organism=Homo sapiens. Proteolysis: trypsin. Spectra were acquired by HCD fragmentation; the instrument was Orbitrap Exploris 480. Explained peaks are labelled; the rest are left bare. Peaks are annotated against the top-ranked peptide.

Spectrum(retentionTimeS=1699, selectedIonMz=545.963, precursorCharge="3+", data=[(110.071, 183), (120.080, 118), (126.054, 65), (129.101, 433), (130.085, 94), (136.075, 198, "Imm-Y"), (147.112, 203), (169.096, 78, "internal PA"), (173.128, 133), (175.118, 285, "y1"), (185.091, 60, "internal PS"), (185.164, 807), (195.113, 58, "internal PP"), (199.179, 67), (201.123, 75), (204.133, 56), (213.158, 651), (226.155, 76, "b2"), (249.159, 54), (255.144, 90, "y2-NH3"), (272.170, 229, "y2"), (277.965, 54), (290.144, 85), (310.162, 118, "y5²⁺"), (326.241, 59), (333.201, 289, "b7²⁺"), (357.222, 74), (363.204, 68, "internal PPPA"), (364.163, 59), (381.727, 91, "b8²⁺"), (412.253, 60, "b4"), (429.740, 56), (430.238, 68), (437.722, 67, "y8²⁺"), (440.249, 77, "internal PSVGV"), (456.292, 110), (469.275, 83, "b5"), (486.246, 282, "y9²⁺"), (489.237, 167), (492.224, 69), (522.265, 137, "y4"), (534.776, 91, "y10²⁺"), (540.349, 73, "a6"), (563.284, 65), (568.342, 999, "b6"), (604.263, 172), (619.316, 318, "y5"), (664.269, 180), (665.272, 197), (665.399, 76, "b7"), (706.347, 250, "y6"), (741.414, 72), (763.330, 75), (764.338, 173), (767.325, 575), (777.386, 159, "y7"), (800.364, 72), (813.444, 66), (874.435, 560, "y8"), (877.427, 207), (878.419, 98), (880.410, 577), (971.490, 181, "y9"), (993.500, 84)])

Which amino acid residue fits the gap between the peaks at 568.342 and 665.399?
Delta = 97.057; match: proline (P) (residue mass 97.053).

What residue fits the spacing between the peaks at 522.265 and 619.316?
The distance between the peaks is 97.051, which fits the residue mass of proline (P), 97.053.

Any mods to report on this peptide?
No, none to report.

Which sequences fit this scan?
#1 KPSVGVPPPASPSYPR (confidence 0.99)

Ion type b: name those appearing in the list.
b2, b4, b5, b6, b7 and b8.

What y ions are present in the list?
y1, y2, y4, y5, y6, y7, y8, y9 and y10.